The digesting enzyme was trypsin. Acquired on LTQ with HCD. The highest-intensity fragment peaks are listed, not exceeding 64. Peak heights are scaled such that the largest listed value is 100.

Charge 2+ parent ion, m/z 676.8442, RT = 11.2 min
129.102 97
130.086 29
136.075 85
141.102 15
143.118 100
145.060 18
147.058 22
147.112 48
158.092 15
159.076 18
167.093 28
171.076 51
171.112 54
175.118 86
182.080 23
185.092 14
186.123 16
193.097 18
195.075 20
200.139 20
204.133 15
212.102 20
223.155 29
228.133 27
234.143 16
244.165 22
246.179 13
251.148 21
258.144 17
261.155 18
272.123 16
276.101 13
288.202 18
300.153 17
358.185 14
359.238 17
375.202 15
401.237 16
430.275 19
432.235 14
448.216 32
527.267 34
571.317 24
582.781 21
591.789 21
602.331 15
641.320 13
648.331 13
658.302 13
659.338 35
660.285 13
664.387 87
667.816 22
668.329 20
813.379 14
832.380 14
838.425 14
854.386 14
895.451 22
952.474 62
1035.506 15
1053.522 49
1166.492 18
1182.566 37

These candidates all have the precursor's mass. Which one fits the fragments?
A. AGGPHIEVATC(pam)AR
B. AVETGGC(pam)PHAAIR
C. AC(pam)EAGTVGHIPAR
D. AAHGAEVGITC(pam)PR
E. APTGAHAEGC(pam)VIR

Final answer: B, AVETGGC(pam)PHAAIR.

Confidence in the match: 90%
Peak assignments: 143.12 [a2], 664.39 [y6], 175.12 [y1], 952.47 [y9], 171.11 [b2], 1053.52 [y10], 1182.57 [y11], 527.27 [y10 2+], 895.45 [y8], 591.79 [y11 2+], 582.78 [y11-H2O 2+], 668.33 [parent-NH3 2+], 430.28 [y4], 288.20 [y2], 159.08 [int. TG], 359.24 [y3], 300.15 [b3], 1035.51 [y10-H2O], 158.09 [y1-NH3], 838.43 [y7], 641.32 [y12 2+]